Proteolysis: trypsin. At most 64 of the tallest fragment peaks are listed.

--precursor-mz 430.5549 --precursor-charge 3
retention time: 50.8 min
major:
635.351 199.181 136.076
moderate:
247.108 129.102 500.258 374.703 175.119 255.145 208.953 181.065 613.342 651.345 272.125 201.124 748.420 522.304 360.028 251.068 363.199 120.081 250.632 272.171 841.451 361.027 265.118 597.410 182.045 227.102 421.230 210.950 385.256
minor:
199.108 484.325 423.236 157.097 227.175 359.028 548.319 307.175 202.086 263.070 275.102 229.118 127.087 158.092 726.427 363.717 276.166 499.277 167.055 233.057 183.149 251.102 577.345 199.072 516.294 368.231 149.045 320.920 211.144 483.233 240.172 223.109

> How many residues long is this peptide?
Residues: 11.

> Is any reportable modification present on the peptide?
The answer is no.

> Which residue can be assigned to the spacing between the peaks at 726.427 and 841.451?
The gap is 115.024, which matches aspartate (D), residue mass 115.027.

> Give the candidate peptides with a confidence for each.
EYGVDLLHSTR
Reliability: 0.99
Could also be: -

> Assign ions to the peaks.
y(1) +R at 175.119, y(2) +T at 276.166, y(3) +S at 363.199, y(4) +H at 500.258, y(4)^2+ at 250.632, y(5) +L at 613.342, y(5)^2+ at 307.175, y(6) +L at 726.427, y(6)^2+ at 363.717, y(7) +D at 841.451, y(7)^2+ at 421.230, y(9)^2+ +GV at 499.277, y(1)-NH3 at 158.092, y(4)-NH3 at 483.233, b(2)-H2O at 275.102, a(2) at 265.118, int GVD at 272.125, immonium Y at 136.076

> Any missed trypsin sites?
It has none.

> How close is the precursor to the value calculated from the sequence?
Calc. m/z 430.5543, error +1.3 ppm.

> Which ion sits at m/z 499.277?
At m/z 499.277 the ion is y(9)^2+, which denotes the last 9 residues (GVDLLHSTR), charge 2+.

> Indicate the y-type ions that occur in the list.
y1, y2, y3, y4, y5, y6, y7 and y9.